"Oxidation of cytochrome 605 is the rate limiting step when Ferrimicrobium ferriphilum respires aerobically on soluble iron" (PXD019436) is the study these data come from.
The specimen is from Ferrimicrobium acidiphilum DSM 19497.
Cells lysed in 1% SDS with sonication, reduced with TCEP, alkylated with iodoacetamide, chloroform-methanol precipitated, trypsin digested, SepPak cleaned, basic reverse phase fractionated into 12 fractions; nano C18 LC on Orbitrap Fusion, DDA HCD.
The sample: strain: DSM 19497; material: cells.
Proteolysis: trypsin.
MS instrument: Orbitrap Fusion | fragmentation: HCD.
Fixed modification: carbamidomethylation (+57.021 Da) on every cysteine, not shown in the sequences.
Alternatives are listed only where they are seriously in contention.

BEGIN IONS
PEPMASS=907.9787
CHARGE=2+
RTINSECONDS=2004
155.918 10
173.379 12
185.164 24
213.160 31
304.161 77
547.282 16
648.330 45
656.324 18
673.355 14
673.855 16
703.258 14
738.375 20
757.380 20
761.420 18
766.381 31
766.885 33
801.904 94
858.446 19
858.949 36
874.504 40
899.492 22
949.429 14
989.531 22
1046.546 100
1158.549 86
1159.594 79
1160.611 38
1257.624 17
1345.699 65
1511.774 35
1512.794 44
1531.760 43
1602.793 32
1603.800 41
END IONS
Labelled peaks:
mz,ion
304.16,y2
547.28,y4
648.33,y5
761.42,y6
874.50,y7
989.53,y8
1046.55,y9
1345.70,y12
673.36,y12(2+)
1531.76,y14
766.38,y14(2+)
1602.79,y15
801.90,y15(2+)
858.45,y16(2+)
213.16,b2
656.32,b7
1511.77,b15
757.38,y14-18(2+)
185.16,a2
673.86,y12(2+)+i
766.89,y14(2+)+i
858.95,y16(2+)+i
1603.80,y15+i
Possible peptides:
  VLAGEGELGDLLTKDER | confident, 99%
Chemical formula: C77H131N21O29
Monoisotopic mass: 1813.9422 Da
Precursor error: +0.4 ppm
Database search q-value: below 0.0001
Organism: Ferrimicrobium acidiphilum
Order taken from the database: G4-E5, G6-E7, K14-D15, E16-R17